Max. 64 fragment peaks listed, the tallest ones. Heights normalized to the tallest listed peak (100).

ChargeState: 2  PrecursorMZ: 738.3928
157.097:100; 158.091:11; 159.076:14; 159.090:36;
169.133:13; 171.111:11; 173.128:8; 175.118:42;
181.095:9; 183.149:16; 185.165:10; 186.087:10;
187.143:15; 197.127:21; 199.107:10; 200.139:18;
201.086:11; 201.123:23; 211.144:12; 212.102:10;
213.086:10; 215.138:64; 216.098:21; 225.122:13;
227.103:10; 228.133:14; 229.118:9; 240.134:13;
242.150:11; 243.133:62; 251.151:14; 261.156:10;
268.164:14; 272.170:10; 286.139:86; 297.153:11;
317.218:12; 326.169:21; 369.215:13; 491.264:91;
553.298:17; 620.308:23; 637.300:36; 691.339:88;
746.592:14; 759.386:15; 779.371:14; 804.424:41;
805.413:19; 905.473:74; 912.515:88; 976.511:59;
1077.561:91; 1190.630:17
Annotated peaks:
* 317.218 = y3
* 491.264 = y4
* 620.308 = y5
* 691.339 = y6
* 804.424 = y7
* 905.473 = y8
* 976.511 = y9
* 1077.561 = y10
* 1190.630 = y11
* 157.097 = b2
* 286.139 = b3
* 553.298 = b6-H2O
* 171.111 = int GL
* 187.143 = int LT-CO
* 197.127 = int LT-H2O
* 201.086 = int AE
* 201.123 = int VE-CO
* 215.138 = int LT
* 225.122 = int EL-H2O
* 229.118 = int VE
* 243.133 = int EL
What it could be: {"GVELTATLAEC(+71.04)GLK": 0.90}
Modifications: propionamide on C11
Calculated monoisotopic mass: 1474.7701 Da
Error: +0.6 ppm
Cleavages seen: 10 of 13
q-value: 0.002
Neutral mass: 1474.771 Da

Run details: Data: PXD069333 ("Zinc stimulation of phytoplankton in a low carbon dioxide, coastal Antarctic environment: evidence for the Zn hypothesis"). Protease: trypsin. Instrument used: Orbitrap Fusion.